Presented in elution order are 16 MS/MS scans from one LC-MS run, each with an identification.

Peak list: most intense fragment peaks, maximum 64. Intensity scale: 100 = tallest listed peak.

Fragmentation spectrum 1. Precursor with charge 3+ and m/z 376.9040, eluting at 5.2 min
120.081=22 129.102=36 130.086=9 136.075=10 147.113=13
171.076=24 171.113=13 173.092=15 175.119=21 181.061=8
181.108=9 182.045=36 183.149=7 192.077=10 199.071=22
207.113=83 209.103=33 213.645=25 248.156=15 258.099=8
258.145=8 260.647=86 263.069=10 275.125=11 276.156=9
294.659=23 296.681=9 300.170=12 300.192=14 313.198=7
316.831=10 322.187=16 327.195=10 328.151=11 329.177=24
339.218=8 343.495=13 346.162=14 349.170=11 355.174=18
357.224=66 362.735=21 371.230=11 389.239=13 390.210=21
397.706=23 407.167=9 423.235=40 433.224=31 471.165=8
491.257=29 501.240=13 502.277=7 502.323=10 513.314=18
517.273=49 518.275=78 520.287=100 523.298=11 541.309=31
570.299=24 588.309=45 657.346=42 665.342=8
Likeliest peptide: KVKSSPLIEK
Confidence in the match: high, 85%
Formula: C51H93N13O15 | Explained intensity: 8% | Order not fixed by the main ion series: K1-S5
Annotated peaks: [(129.102, "y1-H2O"), (130.086, "y1-NH3"), (147.113, "y1"), (258.145, "y2-H2O"), (276.156, "y2"), (300.192, "y5 2+"), (371.230, "prec-NH3 3+"), (389.239, "y3"), (502.323, "y4")]
Probably mixed in: DM[+15.9949]AHHPTFR/3 at m/z 376.51, with y1 175.119, b2 263.069, y2 322.187, y3 423.235, b4 471.165, y4 520.287, y5 657.346

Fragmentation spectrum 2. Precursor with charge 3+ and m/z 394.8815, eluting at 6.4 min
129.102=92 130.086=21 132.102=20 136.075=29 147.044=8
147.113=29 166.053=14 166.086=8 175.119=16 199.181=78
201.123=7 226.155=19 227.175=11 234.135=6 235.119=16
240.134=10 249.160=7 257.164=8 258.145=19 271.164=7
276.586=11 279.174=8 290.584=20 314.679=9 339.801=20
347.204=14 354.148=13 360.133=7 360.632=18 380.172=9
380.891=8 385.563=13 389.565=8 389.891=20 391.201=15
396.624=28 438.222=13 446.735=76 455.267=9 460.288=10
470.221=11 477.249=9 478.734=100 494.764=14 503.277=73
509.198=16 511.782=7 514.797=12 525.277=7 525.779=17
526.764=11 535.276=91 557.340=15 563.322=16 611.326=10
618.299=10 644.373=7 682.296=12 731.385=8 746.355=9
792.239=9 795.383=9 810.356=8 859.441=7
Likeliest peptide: IIYRM[+15.9949]TNQK
Confidence in the match: high, 90%
Formula: C51H87N15O15S | Explained intensity: 52% | Order not fixed by the main ion series: Y3-Q8
Annotated peaks: [(129.102, "y1-H2O"), (130.086, "y1-NH3"), (136.075, "immonium Y"), (147.113, "y1"), (199.181, "a2"), (227.175, "b2"), (258.145, "y2-NH3"), (446.735, "y7-CH4SO 2+"), (470.221, "y7-NH3 2+"), (478.734, "y7 2+"), (503.277, "y8-CH4SO 2+"), (526.764, "y8-NH3 2+"), (535.276, "y8 2+")]

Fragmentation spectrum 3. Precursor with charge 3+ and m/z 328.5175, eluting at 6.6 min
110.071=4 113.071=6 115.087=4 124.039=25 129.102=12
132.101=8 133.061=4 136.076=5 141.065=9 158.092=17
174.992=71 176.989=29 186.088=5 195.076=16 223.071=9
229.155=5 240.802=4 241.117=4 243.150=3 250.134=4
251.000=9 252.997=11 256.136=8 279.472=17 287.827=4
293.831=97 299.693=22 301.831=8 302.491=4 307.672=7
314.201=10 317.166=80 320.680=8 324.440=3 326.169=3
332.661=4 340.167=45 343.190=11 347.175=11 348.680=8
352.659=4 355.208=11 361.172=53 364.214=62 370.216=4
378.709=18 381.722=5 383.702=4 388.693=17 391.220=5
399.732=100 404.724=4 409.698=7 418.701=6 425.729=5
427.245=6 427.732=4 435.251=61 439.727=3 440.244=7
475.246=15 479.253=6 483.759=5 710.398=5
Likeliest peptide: NAAERRGPL
Confidence in the match: very high, 99%
Formula: C40H70N16O13 | Explained intensity: 29% | Order not fixed by the main ion series: R5-G7
Annotated peaks: [(132.101, "y1"), (158.092, "a2"), (186.088, "b2"), (229.155, "y2"), (299.693, "y5 2+"), (355.208, "y6-H2O 2+"), (364.214, "y6 2+"), (391.220, "y7-NH3 2+"), (399.732, "y7 2+"), (435.251, "y8 2+"), (710.398, "y6-NH3")]

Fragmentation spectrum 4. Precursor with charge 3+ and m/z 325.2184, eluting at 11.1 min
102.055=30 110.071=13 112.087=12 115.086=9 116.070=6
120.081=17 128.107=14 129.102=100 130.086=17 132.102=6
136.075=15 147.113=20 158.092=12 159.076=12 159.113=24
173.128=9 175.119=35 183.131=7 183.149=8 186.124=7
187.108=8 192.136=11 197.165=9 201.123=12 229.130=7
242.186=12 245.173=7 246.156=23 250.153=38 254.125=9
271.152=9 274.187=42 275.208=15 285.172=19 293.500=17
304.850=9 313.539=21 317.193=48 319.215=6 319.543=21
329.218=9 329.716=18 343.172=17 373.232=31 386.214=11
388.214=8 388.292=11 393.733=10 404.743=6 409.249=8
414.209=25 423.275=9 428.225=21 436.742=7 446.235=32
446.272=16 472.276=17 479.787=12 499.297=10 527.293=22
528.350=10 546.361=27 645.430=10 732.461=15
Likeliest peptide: KLSVGTLKK
Confidence in the match: very high, 99%
Formula: C44H84N12O12 | Explained intensity: 29% | Order not fixed by the main ion series: none
Annotated peaks: [(129.102, "y1-H2O"), (130.086, "y1-NH3"), (147.113, "y1"), (242.186, "b2"), (245.173, "y4 2+"), (275.208, "y2"), (285.172, "b6-NH3 2+"), (319.215, "prec-H2O 3+"), (319.543, "prec-NH3 3+"), (329.218, "b3"), (388.292, "y3"), (423.275, "y8 2+"), (528.350, "y5-H2O"), (546.361, "y5"), (645.430, "y6"), (732.461, "y7")]

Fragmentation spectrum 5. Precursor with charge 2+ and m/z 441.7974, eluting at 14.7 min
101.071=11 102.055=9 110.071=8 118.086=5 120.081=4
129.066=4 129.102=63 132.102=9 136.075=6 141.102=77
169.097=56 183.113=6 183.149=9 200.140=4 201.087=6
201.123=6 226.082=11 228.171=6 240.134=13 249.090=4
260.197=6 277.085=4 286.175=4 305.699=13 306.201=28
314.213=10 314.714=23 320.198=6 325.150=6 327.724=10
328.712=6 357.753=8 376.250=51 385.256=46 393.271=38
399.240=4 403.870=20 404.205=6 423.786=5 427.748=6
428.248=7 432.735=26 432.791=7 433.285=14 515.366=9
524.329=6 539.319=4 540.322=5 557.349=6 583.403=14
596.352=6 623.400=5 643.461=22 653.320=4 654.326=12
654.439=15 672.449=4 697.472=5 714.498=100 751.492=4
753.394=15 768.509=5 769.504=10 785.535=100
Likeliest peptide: PAAKRVKL
Confidence in the match: very high, 99%
Formula: C40H75N13O9 | Explained intensity: 53% | Order not fixed by the main ion series: none
Annotated peaks: [(132.102, "y1"), (141.102, "a2"), (169.097, "b2"), (200.140, "AK internal"), (228.171, "VK internal"), (240.134, "b3"), (260.197, "y2"), (357.753, "y6 2+"), (376.250, "b7 2+"), (393.271, "y7 2+"), (432.791, "prec-H2O 2+"), (433.285, "prec-NH3 2+"), (515.366, "y4"), (524.329, "b5"), (623.400, "b6"), (643.461, "y5"), (697.472, "y6-NH3"), (714.498, "y6"), (751.492, "b7"), (768.509, "y7-NH3"), (785.535, "y7")]

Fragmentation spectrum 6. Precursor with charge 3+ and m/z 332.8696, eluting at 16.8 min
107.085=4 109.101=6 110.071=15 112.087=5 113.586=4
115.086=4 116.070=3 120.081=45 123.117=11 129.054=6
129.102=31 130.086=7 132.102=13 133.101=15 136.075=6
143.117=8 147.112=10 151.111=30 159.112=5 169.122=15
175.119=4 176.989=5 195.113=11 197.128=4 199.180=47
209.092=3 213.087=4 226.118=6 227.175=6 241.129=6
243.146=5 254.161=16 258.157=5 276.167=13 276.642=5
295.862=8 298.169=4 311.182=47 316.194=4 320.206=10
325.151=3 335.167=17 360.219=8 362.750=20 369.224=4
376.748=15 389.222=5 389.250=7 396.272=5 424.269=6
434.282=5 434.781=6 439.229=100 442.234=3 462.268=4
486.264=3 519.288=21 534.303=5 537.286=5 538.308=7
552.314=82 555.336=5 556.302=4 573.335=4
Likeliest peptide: RPGLNKAQL
Confidence in the match: high, 90%
Formula: C43H77N15O12 | Explained intensity: 14% | Order not fixed by the main ion series: R1-P2, K6-A7
Annotated peaks: [(112.087, "immonium R-NH3"), (132.102, "y1"), (254.161, "b2"), (311.182, "b3"), (360.219, "b7-H2O 2+"), (369.224, "b7 2+"), (396.272, "a4"), (424.269, "b4"), (538.308, "b5"), (573.335, "y5")]

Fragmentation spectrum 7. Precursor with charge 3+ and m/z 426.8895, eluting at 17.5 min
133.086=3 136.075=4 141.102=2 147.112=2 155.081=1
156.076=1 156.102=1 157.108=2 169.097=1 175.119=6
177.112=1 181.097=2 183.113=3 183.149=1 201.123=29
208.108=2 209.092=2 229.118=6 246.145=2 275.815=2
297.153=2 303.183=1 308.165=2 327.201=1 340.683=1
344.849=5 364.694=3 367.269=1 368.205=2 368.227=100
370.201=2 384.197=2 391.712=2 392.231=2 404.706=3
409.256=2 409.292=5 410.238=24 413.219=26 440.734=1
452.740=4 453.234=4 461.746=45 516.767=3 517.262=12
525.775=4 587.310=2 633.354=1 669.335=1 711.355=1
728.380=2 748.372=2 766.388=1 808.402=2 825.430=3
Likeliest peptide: DLQPPGGPGRER
Confidence in the match: high, 90%
Formula: C53H87N19O18 | Explained intensity: 46% | Order not fixed by the main ion series: D1-L2, G6-E11
Annotated peaks: [(155.081, "PG internal"), (157.108, "y1-H2O"), (175.119, "y1"), (201.123, "a2"), (229.118, "b2"), (308.165, "y9 3+"), (364.694, "y7 2+"), (368.205, "GPGR internal"), (404.706, "y8-NH3 2+"), (413.219, "y8 2+"), (452.740, "y9-H2O 2+"), (453.234, "y9-NH3 2+"), (461.746, "y9 2+"), (516.767, "y10-H2O 2+"), (517.262, "y10-NH3 2+"), (525.775, "y10 2+"), (711.355, "y7-NH3"), (728.380, "y7"), (808.402, "y8-NH3"), (825.430, "y8")]

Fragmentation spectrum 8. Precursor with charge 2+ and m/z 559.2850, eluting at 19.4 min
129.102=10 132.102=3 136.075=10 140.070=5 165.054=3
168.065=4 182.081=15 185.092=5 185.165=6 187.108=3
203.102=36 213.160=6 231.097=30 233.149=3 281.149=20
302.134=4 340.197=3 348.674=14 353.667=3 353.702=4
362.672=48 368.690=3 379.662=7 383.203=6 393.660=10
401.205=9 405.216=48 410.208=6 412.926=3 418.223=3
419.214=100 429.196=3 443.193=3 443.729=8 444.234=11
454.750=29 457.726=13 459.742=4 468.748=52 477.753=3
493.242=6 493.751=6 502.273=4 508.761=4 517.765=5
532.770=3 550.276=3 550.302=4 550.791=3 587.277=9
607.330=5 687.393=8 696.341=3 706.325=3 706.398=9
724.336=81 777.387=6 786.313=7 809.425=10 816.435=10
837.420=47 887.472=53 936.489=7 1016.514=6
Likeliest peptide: TEAERHLVY
Confidence in the match: very high, 99%
Formula: C49H76N14O16 | Explained intensity: 68% | Order not fixed by the main ion series: none
Annotated peaks: [(136.075, "immonium Y"), (182.081, "y1"), (185.165, "LV-CO internal"), (203.102, "a2"), (213.160, "LV internal"), (231.097, "b2"), (281.149, "y2"), (302.134, "b3"), (353.667, "b6-H2O 2+"), (362.672, "b6 2+"), (410.208, "b7-H2O 2+"), (419.214, "b7 2+"), (459.742, "b8-H2O 2+"), (468.748, "b8 2+"), (508.761, "y8 2+"), (550.276, "prec-H2O 2+"), (587.277, "b5"), (687.393, "y5"), (696.341, "a6"), (706.325, "b6-H2O"), (724.336, "b6"), (809.425, "a7"), (816.435, "y6"), (837.420, "b7"), (887.472, "y7"), (936.489, "b8"), (1016.514, "y8")]

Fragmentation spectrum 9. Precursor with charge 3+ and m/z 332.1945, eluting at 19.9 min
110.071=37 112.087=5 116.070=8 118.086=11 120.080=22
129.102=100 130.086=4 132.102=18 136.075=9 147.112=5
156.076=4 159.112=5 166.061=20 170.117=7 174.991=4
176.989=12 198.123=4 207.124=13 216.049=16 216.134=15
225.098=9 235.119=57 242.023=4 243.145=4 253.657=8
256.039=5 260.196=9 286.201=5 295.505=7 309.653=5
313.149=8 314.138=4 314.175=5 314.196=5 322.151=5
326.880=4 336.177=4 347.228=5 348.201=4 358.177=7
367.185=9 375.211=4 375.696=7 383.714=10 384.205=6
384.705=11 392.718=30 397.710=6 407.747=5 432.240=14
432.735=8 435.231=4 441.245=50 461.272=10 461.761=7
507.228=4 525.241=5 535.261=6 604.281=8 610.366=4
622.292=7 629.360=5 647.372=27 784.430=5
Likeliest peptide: LPHSVNSKL
Confidence in the match: very high, 99%
Formula: C44H75N13O13 | Explained intensity: 35% | Order not fixed by the main ion series: none
Annotated peaks: [(110.071, "immonium H"), (132.102, "y1"), (260.196, "y2"), (322.151, "PHS internal"), (347.228, "y3"), (348.201, "b3"), (383.714, "y7-H2O 2+"), (384.205, "y7-NH3 2+"), (392.718, "y7 2+"), (432.240, "b8 2+"), (432.735, "y8-NH3 2+"), (435.231, "b4"), (441.245, "y8 2+"), (461.272, "y4"), (535.261, "PHSVN internal"), (622.292, "PHSVNS internal"), (629.360, "y6-H2O"), (647.372, "y6"), (784.430, "y7")]

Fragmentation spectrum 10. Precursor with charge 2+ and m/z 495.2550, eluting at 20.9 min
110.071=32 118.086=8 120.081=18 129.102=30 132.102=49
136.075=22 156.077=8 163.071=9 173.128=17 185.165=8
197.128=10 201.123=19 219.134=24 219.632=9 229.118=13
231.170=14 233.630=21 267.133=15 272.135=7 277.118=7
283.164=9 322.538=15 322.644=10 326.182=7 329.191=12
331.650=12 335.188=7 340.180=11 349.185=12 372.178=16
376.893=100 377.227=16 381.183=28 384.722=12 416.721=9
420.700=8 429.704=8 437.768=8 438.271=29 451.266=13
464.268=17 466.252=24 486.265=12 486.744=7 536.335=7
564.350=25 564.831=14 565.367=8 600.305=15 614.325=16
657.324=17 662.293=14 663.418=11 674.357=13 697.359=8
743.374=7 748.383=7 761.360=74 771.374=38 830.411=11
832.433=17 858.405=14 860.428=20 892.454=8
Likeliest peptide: DRLTNGNSL
Confidence in the match: very high, 99%
Formula: C39H68N14O16 | Explained intensity: 22% | Order not fixed by the main ion series: D1-R2, L3-T4
Annotated peaks: [(132.102, "y1"), (201.123, "y2-H2O"), (219.134, "y2"), (272.135, "b2"), (420.700, "b8-H2O 2+"), (429.704, "b8 2+"), (486.265, "b4"), (486.744, "prec-NH3 2+"), (600.305, "b5"), (657.324, "b6"), (743.374, "a7"), (771.374, "b7"), (830.411, "a8"), (858.405, "b8")]

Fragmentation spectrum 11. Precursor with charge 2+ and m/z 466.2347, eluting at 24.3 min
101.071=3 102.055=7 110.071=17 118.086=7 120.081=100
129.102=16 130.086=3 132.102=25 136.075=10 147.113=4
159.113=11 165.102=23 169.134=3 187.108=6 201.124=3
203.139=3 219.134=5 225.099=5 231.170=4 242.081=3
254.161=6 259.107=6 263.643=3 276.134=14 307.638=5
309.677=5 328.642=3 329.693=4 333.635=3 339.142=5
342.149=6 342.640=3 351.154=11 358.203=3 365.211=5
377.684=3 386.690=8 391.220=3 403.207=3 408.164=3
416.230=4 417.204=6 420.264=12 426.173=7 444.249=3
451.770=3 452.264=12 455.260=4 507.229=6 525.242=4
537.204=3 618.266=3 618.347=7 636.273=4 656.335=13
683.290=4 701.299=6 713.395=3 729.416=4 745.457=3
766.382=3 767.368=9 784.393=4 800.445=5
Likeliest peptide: FQNSHSVL
Confidence in the match: very high, 99%
Formula: C41H62N12O13 | Explained intensity: 55% | Order not fixed by the main ion series: N3-S4
Annotated peaks: [(101.071, "immonium Q"), (110.071, "immonium H"), (120.081, "immonium F"), (132.102, "y1"), (159.113, "SV-CO internal"), (187.108, "SV internal"), (225.099, "SH internal"), (231.170, "y2"), (259.107, "b2-NH3"), (276.134, "b2"), (307.638, "b5 2+"), (339.142, "NSH internal"), (342.149, "b6-H2O 2+"), (342.640, "b6-NH3 2+"), (351.154, "b6 2+"), (426.173, "NSHS internal"), (455.260, "y4"), (656.335, "y6"), (683.290, "b6-H2O"), (701.299, "b6"), (766.382, "y7-H2O"), (767.368, "y7-NH3"), (784.393, "y7")]

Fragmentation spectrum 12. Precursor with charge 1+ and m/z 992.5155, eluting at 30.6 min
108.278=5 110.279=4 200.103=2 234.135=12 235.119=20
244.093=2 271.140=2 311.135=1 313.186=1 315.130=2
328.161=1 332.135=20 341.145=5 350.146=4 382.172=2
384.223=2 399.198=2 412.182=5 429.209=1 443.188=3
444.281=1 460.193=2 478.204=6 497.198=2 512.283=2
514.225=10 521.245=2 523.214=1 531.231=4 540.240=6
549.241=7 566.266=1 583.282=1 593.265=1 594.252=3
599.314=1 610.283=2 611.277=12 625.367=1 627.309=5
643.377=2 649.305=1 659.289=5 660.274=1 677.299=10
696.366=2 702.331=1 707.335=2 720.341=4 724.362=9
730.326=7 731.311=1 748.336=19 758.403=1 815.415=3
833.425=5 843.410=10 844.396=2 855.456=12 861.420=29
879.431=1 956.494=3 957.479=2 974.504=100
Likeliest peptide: HPDQAQAIL
Confidence in the match: very high, 99%
Formula: C43H69N13O14 | Explained intensity: 75% | Order not fixed by the main ion series: none
Annotated peaks: [(200.103, "QA internal"), (235.119, "b2"), (244.093, "DQ internal"), (271.140, "AQA internal"), (313.186, "QAI internal"), (315.130, "DQA internal"), (328.161, "QAQ internal"), (341.145, "PDQ internal"), (350.146, "b3"), (384.223, "AQAI internal"), (399.198, "QAQA internal"), (412.182, "PDQA internal"), (443.188, "DQAQ internal"), (444.281, "y4"), (460.193, "b4-H2O"), (478.204, "b4"), (521.245, "a5"), (531.231, "b5-H2O"), (540.240, "PDQAQ internal"), (549.241, "b5"), (611.277, "PDQAQA internal"), (643.377, "y6"), (649.305, "a6"), (659.289, "b6-H2O"), (660.274, "b6-NH3"), (677.299, "b6"), (720.341, "a7"), (730.326, "b7-H2O"), (731.311, "b7-NH3"), (748.336, "b7"), (758.403, "y7"), (833.425, "a8"), (843.410, "b8-H2O"), (844.396, "b8-NH3"), (855.456, "y8"), (861.420, "b8"), (974.504, "prec-H2O")]

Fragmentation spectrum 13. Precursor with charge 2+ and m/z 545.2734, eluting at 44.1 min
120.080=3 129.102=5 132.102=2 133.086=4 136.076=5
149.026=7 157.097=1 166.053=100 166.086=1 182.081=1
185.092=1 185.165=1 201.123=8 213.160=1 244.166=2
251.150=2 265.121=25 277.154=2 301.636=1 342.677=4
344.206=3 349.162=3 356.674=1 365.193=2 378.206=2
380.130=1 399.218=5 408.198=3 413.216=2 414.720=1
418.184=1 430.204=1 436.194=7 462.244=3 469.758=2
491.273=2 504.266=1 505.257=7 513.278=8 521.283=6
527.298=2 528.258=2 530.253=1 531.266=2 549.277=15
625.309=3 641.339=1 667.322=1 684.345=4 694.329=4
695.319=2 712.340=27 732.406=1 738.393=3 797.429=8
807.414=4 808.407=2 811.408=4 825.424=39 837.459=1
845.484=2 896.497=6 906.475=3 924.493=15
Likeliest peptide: SPNHLYLVM[+15.9949]
Confidence in the match: high, 95%
Formula: C49H76N12O14S | Explained intensity: 83% | Order not fixed by the main ion series: S1-P2, N3-H4
Annotated peaks: [(136.076, "immonium Y"), (157.097, "a2"), (166.053, "y1"), (185.092, "b2"), (185.165, "LV-CO internal"), (201.123, "y2-CH4SO"), (213.160, "LV internal"), (251.150, "HL internal"), (265.121, "y2"), (277.154, "LY internal"), (349.162, "PNH internal"), (356.674, "b6 2+"), (365.193, "NHL internal"), (378.206, "y3"), (408.198, "a4"), (413.216, "b7 2+"), (418.184, "b4-H2O"), (436.194, "b4"), (462.244, "PNHL internal"), (513.278, "prec-CH4SO 2+"), (521.283, "a5"), (527.298, "HLYL internal"), (528.258, "NHLY internal"), (531.266, "b5-H2O"), (549.277, "b5"), (625.309, "PNHLY internal"), (684.345, "a6"), (694.329, "b6-H2O"), (695.319, "b6-NH3"), (712.340, "b6"), (738.393, "PNHLYL internal"), (797.429, "a7"), (807.414, "b7-H2O"), (825.424, "b7"), (896.497, "a8"), (906.475, "b8-H2O"), (924.493, "b8")]

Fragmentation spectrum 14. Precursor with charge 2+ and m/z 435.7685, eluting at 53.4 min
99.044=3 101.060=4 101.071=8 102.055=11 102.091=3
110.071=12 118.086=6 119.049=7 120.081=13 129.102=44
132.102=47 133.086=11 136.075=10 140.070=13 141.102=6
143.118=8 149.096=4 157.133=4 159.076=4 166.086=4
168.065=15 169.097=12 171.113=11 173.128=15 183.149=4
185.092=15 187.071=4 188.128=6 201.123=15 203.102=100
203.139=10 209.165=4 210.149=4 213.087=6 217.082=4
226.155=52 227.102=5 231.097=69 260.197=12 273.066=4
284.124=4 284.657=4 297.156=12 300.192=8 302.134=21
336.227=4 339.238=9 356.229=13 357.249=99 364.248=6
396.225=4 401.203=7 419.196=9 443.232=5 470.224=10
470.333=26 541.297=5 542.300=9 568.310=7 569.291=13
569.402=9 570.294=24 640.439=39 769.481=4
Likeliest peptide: TEAVLPKL
Confidence in the match: very high, 99%
Formula: C40H71N9O12 | Explained intensity: 57% | Order not fixed by the main ion series: none
Annotated peaks: [(102.055, "immonium E"), (132.102, "y1"), (143.118, "AV-CO internal"), (171.113, "AV internal"), (203.102, "a2"), (213.087, "b2-H2O"), (226.155, "PK internal"), (231.097, "b2"), (260.197, "y2"), (284.124, "b3-H2O"), (302.134, "b3"), (339.238, "y3-H2O"), (357.249, "y3"), (401.203, "b4"), (470.333, "y4"), (569.402, "y5"), (640.439, "y6"), (769.481, "y7")]

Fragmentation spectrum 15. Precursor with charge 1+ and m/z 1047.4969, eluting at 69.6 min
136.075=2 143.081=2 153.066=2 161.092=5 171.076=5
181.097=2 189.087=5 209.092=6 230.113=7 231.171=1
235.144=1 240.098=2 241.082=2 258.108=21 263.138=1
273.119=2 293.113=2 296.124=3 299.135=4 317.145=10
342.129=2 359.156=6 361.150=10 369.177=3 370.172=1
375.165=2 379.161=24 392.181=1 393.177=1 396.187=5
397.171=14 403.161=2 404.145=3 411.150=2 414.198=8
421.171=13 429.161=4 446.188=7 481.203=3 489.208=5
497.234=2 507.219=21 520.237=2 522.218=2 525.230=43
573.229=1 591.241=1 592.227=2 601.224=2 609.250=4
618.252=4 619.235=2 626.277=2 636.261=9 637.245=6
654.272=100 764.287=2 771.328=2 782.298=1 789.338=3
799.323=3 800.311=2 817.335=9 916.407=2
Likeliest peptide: [-17.0265]-QPSTQEYVL
Confidence in the match: very high, 99%
Formula: C47H70N10O17 | Explained intensity: 84% | Order not fixed by the main ion series: Q1-P2
Annotated peaks: [(136.075, "immonium Y"), (161.092, "ST-CO internal"), (171.076, "ST-H2O internal"), (181.097, "a2"), (189.087, "ST internal"), (209.092, "b2"), (230.113, "TQ internal"), (231.171, "y2"), (235.144, "YV-CO internal"), (240.098, "QE-H2O internal"), (258.108, "QE internal"), (263.138, "YV internal"), (293.113, "EY internal"), (296.124, "b3"), (299.135, "STQ-H2O internal"), (317.145, "STQ internal"), (359.156, "TQE internal"), (369.177, "a4"), (379.161, "b4-H2O"), (392.181, "EYV internal"), (397.171, "b4"), (403.161, "QEY-H2O internal"), (414.198, "PSTQ internal"), (421.171, "QEY internal"), (446.188, "STQE internal"), (497.234, "a5"), (507.219, "b5-H2O"), (520.237, "QEYV internal"), (522.218, "TQEY internal"), (525.230, "b5"), (626.277, "a6"), (636.261, "b6-H2O"), (637.245, "b6-NH3"), (654.272, "b6"), (789.338, "a7"), (799.323, "b7-H2O"), (800.311, "b7-NH3"), (817.335, "b7"), (916.407, "b8")]

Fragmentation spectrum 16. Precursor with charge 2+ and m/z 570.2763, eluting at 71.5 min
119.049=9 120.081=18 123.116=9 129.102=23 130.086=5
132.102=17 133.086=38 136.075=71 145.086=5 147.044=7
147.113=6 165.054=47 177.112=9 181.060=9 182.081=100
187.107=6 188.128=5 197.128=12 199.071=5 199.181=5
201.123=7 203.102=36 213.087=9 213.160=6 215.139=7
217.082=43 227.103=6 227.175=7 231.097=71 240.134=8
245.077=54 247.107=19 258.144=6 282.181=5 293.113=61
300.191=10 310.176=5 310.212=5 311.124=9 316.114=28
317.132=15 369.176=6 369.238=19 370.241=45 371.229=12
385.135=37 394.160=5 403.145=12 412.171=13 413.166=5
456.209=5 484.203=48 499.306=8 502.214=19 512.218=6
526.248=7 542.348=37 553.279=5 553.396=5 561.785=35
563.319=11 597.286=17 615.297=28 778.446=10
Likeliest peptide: DEASVLITEY
Confidence in the match: very high, 99%
Formula: C50H78N10O20 | Explained intensity: 61% | Order not fixed by the main ion series: D1-E2
Annotated peaks: [(136.075, "immonium Y"), (182.081, "y1"), (187.107, "SV internal"), (197.128, "IT-H2O internal"), (199.181, "LI-CO internal"), (203.102, "TE-CO internal"), (213.087, "TE-H2O internal"), (213.160, "VL internal"), (215.139, "IT internal"), (217.082, "a2"), (227.175, "LI internal"), (231.097, "TE internal"), (240.134, "ASV-H2O internal"), (245.077, "b2"), (258.144, "ASV internal"), (282.181, "SVL-H2O internal"), (293.113, "y2-H2O"), (300.191, "SVL internal"), (311.124, "y2"), (316.114, "b3"), (371.229, "ASVL internal"), (385.135, "b4-H2O"), (394.160, "y3-H2O"), (403.145, "b4"), (412.171, "y3"), (484.203, "b5-H2O"), (502.214, "b5"), (597.286, "b6-H2O"), (615.297, "b6")]

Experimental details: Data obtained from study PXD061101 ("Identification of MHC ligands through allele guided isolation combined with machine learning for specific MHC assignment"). Species of origin: Homo sapiens. Sample conditions: strain: LP-1; material: cell line MHC class I immunopeptides; extract: 20% acetonitrile C18 elution. Take into account that no protease digestion was applied to these peptides. Tandem mass spectra were obtained on Q Exactive by means of HCD fragmentation.